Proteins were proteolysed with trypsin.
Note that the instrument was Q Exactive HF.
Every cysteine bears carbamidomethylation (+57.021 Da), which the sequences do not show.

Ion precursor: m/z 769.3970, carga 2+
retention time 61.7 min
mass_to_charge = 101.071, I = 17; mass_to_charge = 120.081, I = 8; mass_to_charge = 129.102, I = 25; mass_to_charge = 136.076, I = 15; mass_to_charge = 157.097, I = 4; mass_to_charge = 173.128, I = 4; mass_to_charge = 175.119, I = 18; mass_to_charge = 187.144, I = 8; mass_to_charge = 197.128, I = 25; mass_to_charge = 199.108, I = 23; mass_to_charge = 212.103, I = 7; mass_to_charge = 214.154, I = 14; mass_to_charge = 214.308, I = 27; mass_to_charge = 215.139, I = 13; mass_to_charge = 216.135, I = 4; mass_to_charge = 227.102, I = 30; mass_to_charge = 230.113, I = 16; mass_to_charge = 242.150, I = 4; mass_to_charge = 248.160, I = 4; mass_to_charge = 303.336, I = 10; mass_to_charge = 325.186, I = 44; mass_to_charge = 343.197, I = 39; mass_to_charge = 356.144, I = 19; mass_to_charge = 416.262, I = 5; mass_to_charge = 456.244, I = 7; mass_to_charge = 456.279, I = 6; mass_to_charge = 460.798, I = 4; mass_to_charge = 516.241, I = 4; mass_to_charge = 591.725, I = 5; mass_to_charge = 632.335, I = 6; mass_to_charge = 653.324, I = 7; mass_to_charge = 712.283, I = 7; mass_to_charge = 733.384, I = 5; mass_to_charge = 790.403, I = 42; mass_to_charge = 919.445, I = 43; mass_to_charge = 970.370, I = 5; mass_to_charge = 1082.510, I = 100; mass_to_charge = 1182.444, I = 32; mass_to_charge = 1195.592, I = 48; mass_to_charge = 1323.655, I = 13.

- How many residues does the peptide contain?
  Peptide length = 13 residues.

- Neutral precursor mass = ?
  Applying (m/z − 1.00728) × 2 yields 1536.779 Da.

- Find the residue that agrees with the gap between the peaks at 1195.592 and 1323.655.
  Gap of 128.063 observed, consistent with residue mass 128.059 for glutamine (Q).

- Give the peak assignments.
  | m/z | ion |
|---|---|
| 101.071 | Q immonium |
| 136.076 | Y immonium |
| 175.119 | y(1) |
| 187.144 | a(2) |
| 197.128 | b(2)-H2O |
| 212.103 | int. TQ-H2O |
| 214.154 | int. QI-CO |
| 215.139 | b(2) |
| 230.113 | int. TQ |
| 242.150 | int. QI |
| 325.186 | b(3)-H2O |
| 343.197 | b(3) |
| 416.262 | y(3) |
| 456.279 | b(4) |
| 632.335 | y(5) |
| 653.324 | y(11)-H2O++ |
| 733.384 | y(6) |
| 790.403 | y(7) |
| 919.445 | y(8) |
| 1082.510 | y(9) |
| 1195.592 | y(10) |
| 1323.655 | y(11) |

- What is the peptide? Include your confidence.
  ITQIYEGTSEIQR
P(correct): 99%

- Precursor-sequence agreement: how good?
  The theoretical m/z is 769.3965, which gives an error of +0.7 ppm.

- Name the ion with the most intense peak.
  At m/z 1082.510: y(9), corresponding to the last 9 residues (YEGTSEIQR), charge 1+.